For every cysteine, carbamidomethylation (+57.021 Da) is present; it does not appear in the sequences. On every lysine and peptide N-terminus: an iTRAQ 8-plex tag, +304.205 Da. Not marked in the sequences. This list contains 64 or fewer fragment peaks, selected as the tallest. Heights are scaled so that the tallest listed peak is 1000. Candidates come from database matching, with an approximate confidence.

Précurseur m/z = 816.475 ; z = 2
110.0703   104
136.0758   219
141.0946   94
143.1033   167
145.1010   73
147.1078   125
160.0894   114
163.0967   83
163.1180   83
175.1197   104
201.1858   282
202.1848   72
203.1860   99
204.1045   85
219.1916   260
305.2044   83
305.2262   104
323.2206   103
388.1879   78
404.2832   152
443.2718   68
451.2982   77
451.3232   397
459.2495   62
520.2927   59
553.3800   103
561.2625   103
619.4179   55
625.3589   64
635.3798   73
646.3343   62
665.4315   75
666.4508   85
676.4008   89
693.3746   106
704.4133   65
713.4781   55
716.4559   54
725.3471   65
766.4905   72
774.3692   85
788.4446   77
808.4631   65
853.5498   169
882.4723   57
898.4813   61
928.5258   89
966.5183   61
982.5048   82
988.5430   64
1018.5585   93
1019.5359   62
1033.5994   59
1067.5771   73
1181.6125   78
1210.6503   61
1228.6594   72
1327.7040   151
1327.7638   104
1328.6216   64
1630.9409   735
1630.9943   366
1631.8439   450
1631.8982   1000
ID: VGGWSQVYK, probability 90%
Molecular formula: C62[13C]14H118N18[15N]2O19; Share of listed intensity explained: 15%; Cleavages seen: 4 of 8; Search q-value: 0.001
Fragment ions:
immonium Y 136.0758
b1 404.2832
y1 451.3232
b4 704.4133
y5 928.5258
b7 1018.5585
b8 1181.6125
y8-H2O 1210.6503
y8 1228.6594

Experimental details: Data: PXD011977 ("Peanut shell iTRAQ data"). The material is from Arachis hypogaea. Experimental condition: run type: fraction series; material: shell; extract: high-pH reversed-phase peptide fraction; itraq channels: mixed treatment conditions. The proteins were cleaved with trypsin. MS/MS acquired on TripleTOF 5600.